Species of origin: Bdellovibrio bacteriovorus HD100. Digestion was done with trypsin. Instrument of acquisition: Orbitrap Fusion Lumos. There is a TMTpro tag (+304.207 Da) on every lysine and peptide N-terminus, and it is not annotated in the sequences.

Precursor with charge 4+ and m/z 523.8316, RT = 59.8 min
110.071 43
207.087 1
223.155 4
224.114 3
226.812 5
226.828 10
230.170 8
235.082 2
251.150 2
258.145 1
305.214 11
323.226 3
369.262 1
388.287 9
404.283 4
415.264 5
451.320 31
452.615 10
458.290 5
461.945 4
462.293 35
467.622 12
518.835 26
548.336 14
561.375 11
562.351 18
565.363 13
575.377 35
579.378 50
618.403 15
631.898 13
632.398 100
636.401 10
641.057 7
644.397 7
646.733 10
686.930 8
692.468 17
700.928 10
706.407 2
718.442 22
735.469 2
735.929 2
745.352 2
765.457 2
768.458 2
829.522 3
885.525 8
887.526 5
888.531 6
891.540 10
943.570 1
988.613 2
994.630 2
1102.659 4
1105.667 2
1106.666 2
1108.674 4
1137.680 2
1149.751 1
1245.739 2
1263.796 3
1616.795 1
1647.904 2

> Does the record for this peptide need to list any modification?
Negative.

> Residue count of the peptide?
10 residues.

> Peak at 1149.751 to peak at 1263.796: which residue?
Spacing 114.045 -> asparagine (N), residue mass 114.043.

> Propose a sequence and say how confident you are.
  KADLLNHIQK [very high]

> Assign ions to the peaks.
632.40: b6²⁺ | 579.38: y2 | 110.07: imm(H) | 462.29: b3²⁺ | 575.38: b5²⁺ | 451.32: y1 | 518.84: b4²⁺ | 562.35: y2-NH3 | 692.47: y3 | 467.62: b7³⁺ | 305.21: cleaved tag | 700.93: b7²⁺ | 415.26: y4²⁺ | 223.16: int. HI-CO | 829.52: y4 | 1263.80: b6 | 251.15: int. HI | 943.57: y5 | 369.26: b1²⁺ | 1149.75: b5

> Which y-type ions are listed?
y1, y2, y3, y4 and y5.

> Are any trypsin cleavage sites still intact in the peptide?
The chain stayed uncut after K1, which makes 1.